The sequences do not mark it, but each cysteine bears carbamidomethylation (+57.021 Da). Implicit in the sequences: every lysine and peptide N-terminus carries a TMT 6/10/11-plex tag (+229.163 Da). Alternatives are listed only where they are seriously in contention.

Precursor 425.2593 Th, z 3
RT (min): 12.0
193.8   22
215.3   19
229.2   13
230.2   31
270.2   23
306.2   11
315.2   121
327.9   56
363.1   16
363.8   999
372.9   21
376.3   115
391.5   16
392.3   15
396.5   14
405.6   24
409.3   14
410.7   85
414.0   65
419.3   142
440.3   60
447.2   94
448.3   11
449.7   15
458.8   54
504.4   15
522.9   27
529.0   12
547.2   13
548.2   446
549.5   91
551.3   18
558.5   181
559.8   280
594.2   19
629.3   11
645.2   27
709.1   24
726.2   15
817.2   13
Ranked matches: {"RAPGDTAK": "confident, 99%"}
Mods: only the fixed ones
Calculated monoisotopic mass: 1272.7556 Da
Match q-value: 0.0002
Order taken from the database: A2-D5
Annotation:
363.8 b5²⁺
548.2 y3
419.3 parent-H2O³⁺
376.3 y1
447.2 y2
440.3 b2-NH3
193.8 b1²⁺
448.3 y2 iso1

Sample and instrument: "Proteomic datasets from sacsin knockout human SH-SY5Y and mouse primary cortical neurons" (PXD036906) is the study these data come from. Derived from Mus musculus. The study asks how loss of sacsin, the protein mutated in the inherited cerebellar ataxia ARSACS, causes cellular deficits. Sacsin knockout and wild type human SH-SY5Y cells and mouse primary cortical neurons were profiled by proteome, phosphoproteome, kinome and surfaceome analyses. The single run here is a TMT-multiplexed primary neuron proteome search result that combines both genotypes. The digesting enzyme was trypsin. Peptide fragmentation: CID. Fragment m/z values are accurate only to about 0.5.